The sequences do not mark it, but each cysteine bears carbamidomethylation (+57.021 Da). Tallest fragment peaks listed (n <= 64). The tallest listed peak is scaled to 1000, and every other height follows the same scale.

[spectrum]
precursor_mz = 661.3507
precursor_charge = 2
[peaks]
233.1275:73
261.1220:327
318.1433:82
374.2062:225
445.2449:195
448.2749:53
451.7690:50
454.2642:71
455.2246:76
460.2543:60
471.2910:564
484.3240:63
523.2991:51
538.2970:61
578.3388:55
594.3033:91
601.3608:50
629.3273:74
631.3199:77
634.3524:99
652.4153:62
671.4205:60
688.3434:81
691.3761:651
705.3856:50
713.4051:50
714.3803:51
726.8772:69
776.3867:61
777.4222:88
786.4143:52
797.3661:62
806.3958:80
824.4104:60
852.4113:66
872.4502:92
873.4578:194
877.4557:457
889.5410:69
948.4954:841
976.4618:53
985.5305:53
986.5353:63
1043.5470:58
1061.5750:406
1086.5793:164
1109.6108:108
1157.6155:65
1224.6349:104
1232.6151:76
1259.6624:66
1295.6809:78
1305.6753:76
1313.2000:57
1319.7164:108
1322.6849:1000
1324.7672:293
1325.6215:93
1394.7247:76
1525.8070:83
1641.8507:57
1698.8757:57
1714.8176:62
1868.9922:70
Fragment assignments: y4 471.2910, y5 634.3524, y6 691.3761, y7 877.4557, y8 948.4954, y9 1061.5750, y10 1224.6349, b2 261.1220, b3 374.2062, b4 445.2449, b5 631.3199, b6 688.3434, y4-NH3 454.2642, a2 233.1275, internal GYP 318.1433
Best candidate: PYIAWGYPNLK
Posterior probability: 99%
Monoisotopic mass: 1320.6867 Da; Mass error: +0.1 ppm; Source protein: Large ribosomal subunit protein uL30 (Rpl7, P14148); Residues: 160-170; Organism: Mus musculus; Order not shown by the fragments: P8-K11

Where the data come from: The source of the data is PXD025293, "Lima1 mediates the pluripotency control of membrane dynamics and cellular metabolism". Sample organism: Mus musculus. Proteins were subjected to digestion with trypsin. Data were collected on timsTOF Pro. Charge deconvolution was applied to those fragments whose charge was readable.